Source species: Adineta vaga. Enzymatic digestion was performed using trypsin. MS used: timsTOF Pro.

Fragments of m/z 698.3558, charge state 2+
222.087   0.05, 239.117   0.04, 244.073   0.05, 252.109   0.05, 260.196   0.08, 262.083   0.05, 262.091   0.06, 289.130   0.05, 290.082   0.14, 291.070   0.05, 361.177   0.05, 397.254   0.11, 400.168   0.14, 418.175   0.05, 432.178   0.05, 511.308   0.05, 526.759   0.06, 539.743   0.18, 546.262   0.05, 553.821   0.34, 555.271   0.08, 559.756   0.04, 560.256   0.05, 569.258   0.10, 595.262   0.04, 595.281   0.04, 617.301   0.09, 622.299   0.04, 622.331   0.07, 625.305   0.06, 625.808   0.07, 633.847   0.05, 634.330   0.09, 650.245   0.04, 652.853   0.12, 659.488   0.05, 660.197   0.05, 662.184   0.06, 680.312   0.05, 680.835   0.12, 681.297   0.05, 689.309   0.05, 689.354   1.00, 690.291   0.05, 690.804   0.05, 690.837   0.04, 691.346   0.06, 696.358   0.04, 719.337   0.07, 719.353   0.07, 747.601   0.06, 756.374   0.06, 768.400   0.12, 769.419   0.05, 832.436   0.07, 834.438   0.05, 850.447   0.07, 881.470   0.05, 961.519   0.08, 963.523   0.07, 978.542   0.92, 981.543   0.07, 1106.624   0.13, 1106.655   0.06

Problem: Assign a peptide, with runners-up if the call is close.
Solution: EC[+57.0215]KPLQENHIK
Posterior probability: 99%

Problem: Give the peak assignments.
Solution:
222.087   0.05 ?, 239.117   0.04 ?, 244.073   0.05 ?, 252.109   0.05 internal-NH, 260.196   0.08 y2, 262.083   0.05 a2, 262.091   0.06 ?, 289.130   0.05 ?, 290.082   0.14 b2, 291.070   0.05 ?, 361.177   0.05 ?, 397.254   0.11 y3, 400.168   0.14 b3-H2O, 418.175   0.05 b3, 432.178   0.05 ?, 511.308   0.05 y4, 526.759   0.06 ?, 539.743   0.18 ?, 546.262   0.05 ?, 553.821   0.34 y9++, 555.271   0.08 ?, 559.756   0.04 b9-H2O++, 560.256   0.05 b9-NH3++, 569.258   0.10 ?, 595.262   0.04 ?, 595.281   0.04 ?, 617.301   0.09 ?, 622.299   0.04 ?, 622.331   0.07 y5-H2O, 625.305   0.06 b10++, 625.808   0.07 b10++ isotope, 633.847   0.05 y10++, 634.330   0.09 ?, 650.245   0.04 ?, 652.853   0.12 ?, 659.488   0.05 ?, 660.197   0.05 ?, 662.184   0.06 ?, 680.312   0.05 ?, 680.835   0.12 ?, 681.297   0.05 ?, 689.309   0.05 ?, 689.354   1.00 precursor-H2O++, 690.291   0.05 ?, 690.804   0.05 ?, 690.837   0.04 ?, 691.346   0.06 ?, 696.358   0.04 ?, 719.337   0.07 ?, 719.353   0.07 internal-PLQENH, 747.601   0.06 ?, 756.374   0.06 b6, 768.400   0.12 y6, 769.419   0.05 ?, 832.436   0.07 ?, 834.438   0.05 ?, 850.447   0.07 ?, 881.470   0.05 y7, 961.519   0.08 y8-NH3, 963.523   0.07 ?, 978.542   0.92 y8, 981.543   0.07 ?, 1106.624   0.13 y9, 1106.655   0.06 ?

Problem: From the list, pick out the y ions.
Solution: y2, y3, y4, y6, y7, y8, y9 and y10.